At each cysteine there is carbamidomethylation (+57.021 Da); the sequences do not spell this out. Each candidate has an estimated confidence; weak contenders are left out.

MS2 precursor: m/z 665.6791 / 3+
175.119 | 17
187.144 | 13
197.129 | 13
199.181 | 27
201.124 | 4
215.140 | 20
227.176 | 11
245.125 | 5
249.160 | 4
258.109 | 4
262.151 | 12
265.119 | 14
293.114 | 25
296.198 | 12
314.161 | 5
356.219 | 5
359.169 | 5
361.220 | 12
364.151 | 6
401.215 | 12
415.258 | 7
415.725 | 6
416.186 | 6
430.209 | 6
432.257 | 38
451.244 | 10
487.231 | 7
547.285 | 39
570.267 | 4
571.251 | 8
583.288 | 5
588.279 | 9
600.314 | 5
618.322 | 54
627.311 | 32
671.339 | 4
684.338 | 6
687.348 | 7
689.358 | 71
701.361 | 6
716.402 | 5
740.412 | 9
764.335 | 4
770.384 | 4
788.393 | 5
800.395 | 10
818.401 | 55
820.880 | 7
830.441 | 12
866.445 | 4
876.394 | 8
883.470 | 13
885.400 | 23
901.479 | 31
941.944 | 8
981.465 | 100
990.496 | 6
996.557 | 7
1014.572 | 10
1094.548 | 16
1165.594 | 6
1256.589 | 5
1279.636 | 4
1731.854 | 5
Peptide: ITVTGPFNAIYEAADAVSR
ID confidence: 0.99
Other possibilities: none close
Formula: C89H139N23O29
Calculated mass: 1994.0109 Da
Precursor mass error: +2.3 ppm
Cleavages seen: 14 of 18
Protein: DUF1471 domain-containing protein (GPY51_06520, A0A6L9JK75)
Residues: 41-59
Neutral mass: 1994.015 Da
Order not shown by the fragments: I1-T2, V3-T4, G5-F7
Peak annotations: 175.119 is y1 | 262.151 is y2 | 361.220 is y3 | 432.257 is y4 | 547.285 is y5 | 618.322 is y6 | 689.358 is y7 | 818.401 is y8 | 981.465 is y9 | 1094.548 is y10 | 1165.594 is y11 | 1279.636 is y12 | 215.140 is b2 | 415.258 is b4 | 716.402 is b7 | 830.441 is b8 | 901.479 is b9 | 1014.572 is b10 | 245.125 is y2-NH3 | 600.314 is y6-H2O | 800.395 is y8-H2O | 197.129 is b2-H2O | 296.198 is b3-H2O | 883.470 is b9-H2O | 996.557 is b10-H2O | 187.144 is a2 | 201.124 is internal TV | 258.109 is internal AAD | 265.119 is internal YE-CO | 293.114 is internal YE | 359.169 is internal PFN | 364.151 is internal YEA | 430.209 is internal PFNA

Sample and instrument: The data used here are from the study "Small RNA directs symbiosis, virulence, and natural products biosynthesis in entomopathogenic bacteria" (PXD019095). The material is from Photorhabdus laumondii. Protein digestion was performed with trypsin. The instrument used was Q Exactive.